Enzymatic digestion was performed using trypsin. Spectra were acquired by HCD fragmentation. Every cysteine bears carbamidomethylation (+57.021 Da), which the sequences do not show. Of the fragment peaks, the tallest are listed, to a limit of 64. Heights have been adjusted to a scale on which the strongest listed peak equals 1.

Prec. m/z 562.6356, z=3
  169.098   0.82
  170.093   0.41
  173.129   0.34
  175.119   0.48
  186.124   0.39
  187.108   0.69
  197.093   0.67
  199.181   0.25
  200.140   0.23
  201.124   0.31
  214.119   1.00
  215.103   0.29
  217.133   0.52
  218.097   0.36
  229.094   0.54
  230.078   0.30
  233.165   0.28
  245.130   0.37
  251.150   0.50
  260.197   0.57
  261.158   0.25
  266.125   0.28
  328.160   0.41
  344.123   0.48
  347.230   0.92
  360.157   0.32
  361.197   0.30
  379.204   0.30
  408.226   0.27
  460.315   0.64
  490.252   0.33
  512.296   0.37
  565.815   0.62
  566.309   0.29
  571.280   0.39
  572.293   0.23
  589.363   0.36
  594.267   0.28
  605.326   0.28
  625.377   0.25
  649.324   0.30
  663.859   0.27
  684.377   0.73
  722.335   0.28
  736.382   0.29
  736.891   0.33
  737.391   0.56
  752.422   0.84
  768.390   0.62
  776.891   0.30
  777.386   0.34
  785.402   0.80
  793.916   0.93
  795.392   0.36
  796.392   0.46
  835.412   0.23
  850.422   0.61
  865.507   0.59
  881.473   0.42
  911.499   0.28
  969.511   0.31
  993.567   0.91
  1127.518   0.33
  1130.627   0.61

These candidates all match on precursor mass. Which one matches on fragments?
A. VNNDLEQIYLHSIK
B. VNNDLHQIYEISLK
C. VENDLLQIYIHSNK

VNNDLHQIYEISLK, labeled B. Count the b and y ions that match: 8 for A, 13 for B and 3 for C.

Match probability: 0.99
What each peak is: 214.119 = b2+ | 793.916 = y13++ | 347.230 = y3+ | 993.567 = y8+ | 752.422 = y6+ | 785.402 = y13-NH3++ | 197.093 = b2-NH3+ | 460.315 = y4+ | 565.815 = y9++ | 1130.627 = y9+ | 865.507 = y7+ | 260.197 = y2+ | 737.391 = y12++ 13C | 344.123 = internal NND | 328.160 = b3+ | 186.124 = a2+ | 589.363 = y5+ | 736.891 = y12++